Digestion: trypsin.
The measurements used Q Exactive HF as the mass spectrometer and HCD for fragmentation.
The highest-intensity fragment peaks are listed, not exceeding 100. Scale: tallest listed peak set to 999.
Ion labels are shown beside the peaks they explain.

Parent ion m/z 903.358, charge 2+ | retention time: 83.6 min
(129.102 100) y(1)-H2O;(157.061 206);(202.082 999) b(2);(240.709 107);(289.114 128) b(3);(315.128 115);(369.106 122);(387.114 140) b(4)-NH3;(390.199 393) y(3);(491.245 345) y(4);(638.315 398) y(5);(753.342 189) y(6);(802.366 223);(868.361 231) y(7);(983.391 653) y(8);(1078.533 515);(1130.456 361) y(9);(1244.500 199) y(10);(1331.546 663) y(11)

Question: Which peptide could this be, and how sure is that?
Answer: SNSDASNFDDDFTNEK
Assignment confidence: high, 99%